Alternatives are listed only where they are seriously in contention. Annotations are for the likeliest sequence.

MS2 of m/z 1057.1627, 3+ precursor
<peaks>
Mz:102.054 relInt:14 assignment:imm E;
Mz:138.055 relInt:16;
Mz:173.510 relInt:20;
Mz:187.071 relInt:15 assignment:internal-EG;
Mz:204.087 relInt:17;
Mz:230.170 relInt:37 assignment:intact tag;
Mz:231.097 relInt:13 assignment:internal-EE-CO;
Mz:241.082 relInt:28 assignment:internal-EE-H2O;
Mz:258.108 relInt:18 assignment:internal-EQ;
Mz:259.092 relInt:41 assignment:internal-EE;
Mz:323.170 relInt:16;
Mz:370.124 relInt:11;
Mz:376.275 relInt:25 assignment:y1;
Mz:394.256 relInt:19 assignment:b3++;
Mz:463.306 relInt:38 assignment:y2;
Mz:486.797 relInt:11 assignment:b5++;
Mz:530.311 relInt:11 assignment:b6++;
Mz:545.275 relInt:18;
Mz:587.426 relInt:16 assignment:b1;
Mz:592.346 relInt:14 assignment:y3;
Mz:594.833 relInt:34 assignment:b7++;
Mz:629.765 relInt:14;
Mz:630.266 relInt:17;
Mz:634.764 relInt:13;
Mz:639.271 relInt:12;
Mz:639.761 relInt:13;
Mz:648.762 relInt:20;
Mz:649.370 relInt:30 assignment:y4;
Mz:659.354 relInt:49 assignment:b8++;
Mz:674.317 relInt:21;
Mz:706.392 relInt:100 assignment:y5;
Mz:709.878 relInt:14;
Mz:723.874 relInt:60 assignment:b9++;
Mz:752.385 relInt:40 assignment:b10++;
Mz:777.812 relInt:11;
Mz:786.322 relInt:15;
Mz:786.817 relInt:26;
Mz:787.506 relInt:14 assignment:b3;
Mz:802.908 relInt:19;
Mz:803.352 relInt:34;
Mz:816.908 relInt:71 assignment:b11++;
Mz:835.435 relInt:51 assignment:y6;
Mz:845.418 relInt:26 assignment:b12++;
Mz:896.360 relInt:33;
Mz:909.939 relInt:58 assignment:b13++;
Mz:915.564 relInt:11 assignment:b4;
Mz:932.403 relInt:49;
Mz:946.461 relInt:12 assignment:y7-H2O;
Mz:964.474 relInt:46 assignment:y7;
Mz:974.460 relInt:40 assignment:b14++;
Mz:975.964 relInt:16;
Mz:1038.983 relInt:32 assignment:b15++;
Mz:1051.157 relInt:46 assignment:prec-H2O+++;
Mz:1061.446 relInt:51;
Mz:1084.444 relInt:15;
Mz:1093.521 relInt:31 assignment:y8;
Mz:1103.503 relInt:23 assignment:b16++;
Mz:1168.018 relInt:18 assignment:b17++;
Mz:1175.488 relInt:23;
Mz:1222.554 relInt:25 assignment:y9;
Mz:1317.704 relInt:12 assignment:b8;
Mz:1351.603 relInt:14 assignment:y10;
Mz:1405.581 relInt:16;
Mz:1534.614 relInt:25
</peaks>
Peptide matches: {"[+229.1629]-K[+229.1629]AEQGSEEEGEGEEEEEEGGESK[+229.1629]": 0.99}
Mods: a TMT 6/10/11-plex tag on the N-terminus, a TMT 6/10/11-plex tag on K1 and a TMT 6/10/11-plex tag on K23
Molecular formula: C120[13C]12H208N29[15N]3O57
Calculated monoisotopic mass: 3168.4675 Da
Precursor error: -0.4 ppm
Share of listed intensity explained: 67%
Backbone bonds with an ion: 21 of 22
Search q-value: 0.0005
Source protein: ATP-binding cassette sub-family F member 1 (ABCF1, Q8NE71)
Position in protein: 223-245
Species: Homo sapiens
Precursor neutral mass: 3168.466 Da
Order taken from the database: A2-E3

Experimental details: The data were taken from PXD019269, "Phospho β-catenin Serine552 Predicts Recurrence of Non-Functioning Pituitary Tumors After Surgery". Source organism: Homo sapiens. SDS lysis of frozen tumour tissue, pooling per subgroup, trypsin digestion, TMT 4-plex labelling, basic pH RP fractionation into 12 fractions, TiO2 phosphopeptide enrichment; nanoLC-MS/MS on Orbitrap Fusion/Velos, HCD, data-dependent. Experimental condition: material: pituitary tumour tissue; clinical group: non-functioning pituitary tumour; extract: TiO2 phosphopeptide enrichment; tmt channels: non-invasive/non-recurrent (126), invasive (127, 129), recurrent (130); fraction: bRPLC fraction 12. Enzyme used for proteolysis: trypsin. Fragmentation was carried out by HCD.